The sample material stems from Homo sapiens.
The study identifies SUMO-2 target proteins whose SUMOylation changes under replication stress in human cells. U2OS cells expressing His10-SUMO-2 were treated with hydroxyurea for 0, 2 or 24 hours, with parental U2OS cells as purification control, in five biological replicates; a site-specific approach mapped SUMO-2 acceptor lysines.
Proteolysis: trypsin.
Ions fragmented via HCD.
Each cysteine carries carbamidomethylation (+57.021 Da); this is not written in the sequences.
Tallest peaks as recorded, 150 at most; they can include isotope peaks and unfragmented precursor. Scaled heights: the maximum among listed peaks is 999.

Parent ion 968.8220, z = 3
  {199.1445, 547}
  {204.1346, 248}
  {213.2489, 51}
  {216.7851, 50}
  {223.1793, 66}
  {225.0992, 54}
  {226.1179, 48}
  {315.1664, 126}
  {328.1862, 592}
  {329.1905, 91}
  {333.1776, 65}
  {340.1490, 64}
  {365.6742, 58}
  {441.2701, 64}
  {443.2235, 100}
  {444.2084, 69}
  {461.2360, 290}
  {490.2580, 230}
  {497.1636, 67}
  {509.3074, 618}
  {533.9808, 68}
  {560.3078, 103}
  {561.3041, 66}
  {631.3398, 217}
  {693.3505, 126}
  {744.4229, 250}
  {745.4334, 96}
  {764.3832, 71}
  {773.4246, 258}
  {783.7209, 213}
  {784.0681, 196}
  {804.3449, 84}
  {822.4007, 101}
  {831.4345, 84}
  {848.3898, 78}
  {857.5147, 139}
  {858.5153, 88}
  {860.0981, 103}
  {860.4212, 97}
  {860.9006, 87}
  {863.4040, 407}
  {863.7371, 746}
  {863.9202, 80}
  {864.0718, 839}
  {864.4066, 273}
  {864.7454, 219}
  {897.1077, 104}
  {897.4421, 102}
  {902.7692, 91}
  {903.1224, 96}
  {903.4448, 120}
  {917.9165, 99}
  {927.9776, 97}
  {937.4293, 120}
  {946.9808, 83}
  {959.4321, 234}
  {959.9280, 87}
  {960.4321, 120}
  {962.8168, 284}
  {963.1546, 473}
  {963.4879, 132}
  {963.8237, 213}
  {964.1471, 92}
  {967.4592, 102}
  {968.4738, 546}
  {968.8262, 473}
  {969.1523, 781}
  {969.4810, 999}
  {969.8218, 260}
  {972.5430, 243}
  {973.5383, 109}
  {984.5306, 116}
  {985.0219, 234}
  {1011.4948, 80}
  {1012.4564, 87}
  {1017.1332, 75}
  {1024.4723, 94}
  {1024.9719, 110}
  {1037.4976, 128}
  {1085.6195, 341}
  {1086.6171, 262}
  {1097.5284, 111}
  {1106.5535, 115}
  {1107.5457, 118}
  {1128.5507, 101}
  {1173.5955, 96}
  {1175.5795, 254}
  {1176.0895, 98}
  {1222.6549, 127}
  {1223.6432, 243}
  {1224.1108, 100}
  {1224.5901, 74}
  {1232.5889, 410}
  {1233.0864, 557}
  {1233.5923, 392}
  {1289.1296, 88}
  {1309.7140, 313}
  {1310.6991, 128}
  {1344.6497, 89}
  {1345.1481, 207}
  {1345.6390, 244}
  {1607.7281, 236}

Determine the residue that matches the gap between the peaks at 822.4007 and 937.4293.
Here the gap is 115.0286, a match for aspartate (D) with its residue mass of 115.0269.

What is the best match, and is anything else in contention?
VVEIN(deam)HEDLGHDHVSHLDILAVQEGK
ID confidence: very strong, 99%

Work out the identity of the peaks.
199.1445 = b2, 204.1346 = y2, 225.0992 = SH internal, 315.1664 = y3-H2O, 328.1862 = b3, 329.1905 = b3 isotope, 333.1776 = y3, 441.2701 = b4, 443.2235 = y4-H2O, 444.2084 = y4-NH3, 461.2360 = y4, 497.1636 = N(deam)HED internal, 560.3078 = y5, 631.3398 = y6, 693.3505 = b6, 744.4229 = y7, 773.4246 = y14++, 822.4007 = b7, 857.5147 = y8, 858.5153 = y8 isotope, 927.9776 = y17++, 937.4293 = b8, 962.8168 = parent-H2O+++, 963.1546 = parent-H2O+++ isotope, 963.4879 = parent-H2O+++ 2nd isotope, 963.8237 = parent-H2O+++ 3rd isotope, 968.8262 = parent+++, 969.1523 = parent+++ isotope, 969.4810 = parent+++ 2nd isotope, 969.8218 = parent+++ 3rd isotope, 972.5430 = y9, 973.5383 = y9 isotope, 984.5306 = y18++, 1024.4723 = b18++, 1024.9719 = b18++ isotope, 1085.6195 = y10, 1086.6171 = y10 isotope, 1106.5535 = y20++, 1107.5457 = b10, 1128.5507 = b20-H2O++, 1232.5889 = y22++, 1233.0864 = y22++ isotope, 1233.5923 = y22++ 2nd isotope, 1289.1296 = y23++, 1309.7140 = y12, 1344.6497 = y24-H2O++, 1345.1481 = y24-NH3++, 1345.6390 = y24-NH3++ isotope

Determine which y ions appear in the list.
y2, y3, y4, y5, y6, y7, y8, y9, y10, y12, y14, y17, y18, y20, y22 and y23.

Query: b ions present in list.
b2, b3, b4, b6, b7, b8, b10 and b18.